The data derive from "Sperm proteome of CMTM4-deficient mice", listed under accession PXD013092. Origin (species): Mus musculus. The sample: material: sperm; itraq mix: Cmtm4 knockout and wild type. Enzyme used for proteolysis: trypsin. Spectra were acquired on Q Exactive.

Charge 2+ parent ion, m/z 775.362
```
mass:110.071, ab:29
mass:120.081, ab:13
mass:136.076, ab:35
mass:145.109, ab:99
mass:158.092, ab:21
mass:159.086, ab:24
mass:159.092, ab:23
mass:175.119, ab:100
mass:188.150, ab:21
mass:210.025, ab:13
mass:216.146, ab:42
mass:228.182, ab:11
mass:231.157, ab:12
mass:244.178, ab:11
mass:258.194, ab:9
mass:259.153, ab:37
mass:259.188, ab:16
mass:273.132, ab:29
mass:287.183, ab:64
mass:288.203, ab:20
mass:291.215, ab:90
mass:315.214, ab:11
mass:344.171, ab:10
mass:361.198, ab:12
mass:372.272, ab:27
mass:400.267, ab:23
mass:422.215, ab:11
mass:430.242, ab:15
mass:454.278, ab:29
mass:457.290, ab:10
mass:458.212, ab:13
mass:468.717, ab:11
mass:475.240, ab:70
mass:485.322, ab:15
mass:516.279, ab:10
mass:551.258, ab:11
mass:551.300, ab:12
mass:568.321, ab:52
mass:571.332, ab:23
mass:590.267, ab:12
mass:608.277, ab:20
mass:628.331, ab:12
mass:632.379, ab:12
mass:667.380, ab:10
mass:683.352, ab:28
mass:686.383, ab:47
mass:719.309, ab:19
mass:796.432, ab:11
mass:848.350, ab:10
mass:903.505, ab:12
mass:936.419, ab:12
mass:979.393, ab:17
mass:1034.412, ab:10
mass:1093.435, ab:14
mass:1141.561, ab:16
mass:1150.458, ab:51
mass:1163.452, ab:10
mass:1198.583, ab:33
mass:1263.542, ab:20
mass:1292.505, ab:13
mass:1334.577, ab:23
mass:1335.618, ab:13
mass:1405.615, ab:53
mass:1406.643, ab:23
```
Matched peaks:
m/z 175.119: y(1) +R
m/z 361.198: y(2) +W
m/z 475.240: y(3) +N
m/z 590.267: y(4) +D
m/z 719.309: y(5) +E
m/z 848.350: y(6) +E
m/z 979.393: y(7) +M
m/z 1093.435: y(8) +N
m/z 1150.458: y(9) +G
m/z 1263.542: y(10) +L
m/z 1334.577: y(11) +A
m/z 216.146: b(1) +[iTRAQ4plex]-A
m/z 287.183: b(2) +A
m/z 400.267: b(3) +L
m/z 457.290: b(4) +G
m/z 571.332: b(5) +N
m/z 158.092: y(1)-17
m/z 344.171: y(2)-17
m/z 458.212: y(3)-17
m/z 188.150: a(1)
m/z 259.188: a(2)
m/z 372.272: a(3)
m/z 159.092: imm(W)
m/z 145.109: whole tag
Interpretation: [iTRAQ4plex]-AALGNMEEDNWR, 0.99
Modifications: an iTRAQ 4-plex tag on the N-terminus
Formula: C62[13C]3H100N19[15N]O22S
Monoisotopic mass: 1548.7113 Da
Share of listed intensity explained: 47%
Bond coverage: 11 of 11
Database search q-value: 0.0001
Protein match: Succinate dehydrogenase [ubiquinone] flavoprotein subunit, mitochondrial (Sdha, Q8K2B3)
Location: 109-120
Protein's organism: Mus musculus